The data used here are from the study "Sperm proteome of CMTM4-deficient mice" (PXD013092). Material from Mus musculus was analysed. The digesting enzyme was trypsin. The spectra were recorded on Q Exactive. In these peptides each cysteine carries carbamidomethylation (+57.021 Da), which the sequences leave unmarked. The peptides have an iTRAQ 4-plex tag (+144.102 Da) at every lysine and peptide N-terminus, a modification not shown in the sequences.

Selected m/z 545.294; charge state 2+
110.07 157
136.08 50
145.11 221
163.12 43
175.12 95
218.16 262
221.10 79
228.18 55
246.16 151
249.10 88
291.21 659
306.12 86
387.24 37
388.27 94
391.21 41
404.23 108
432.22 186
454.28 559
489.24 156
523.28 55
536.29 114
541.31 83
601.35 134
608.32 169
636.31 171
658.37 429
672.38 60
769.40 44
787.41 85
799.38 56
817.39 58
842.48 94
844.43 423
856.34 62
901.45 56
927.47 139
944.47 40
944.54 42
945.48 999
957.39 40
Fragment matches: y1 +K (291.21) | y2 +Y (454.28) | y3 +F (601.35) | y4 +G (658.37) | y5 +E (787.41) | y6 +G (844.43) | b1 +T (246.16) | b3 +GE (432.22) | b4 +G (489.24) | b5 +F (636.31) | b6 +Y (799.38) | y5-H2O (769.40) | a1 (218.16) | a3 (404.23) | a5 (608.32) | prec-H2O 2+ (536.29) | imm(Y) (136.08) | whole tag (145.11)
Possible identities:
1. TGEGFYK: 99%
Modified residues: only the fixed ones
Monoisotopic mass: 1088.5746 Da
Intensity explained: 61%
From protein: Hydroxyacyl-coenzyme A dehydrogenase, mitochondrial (Hadh, Q61425)
Position in protein: 306-312
Organism: Mus musculus
Precursor neutral mass: 1088.573 Da
Order not fixed by the main ion series: none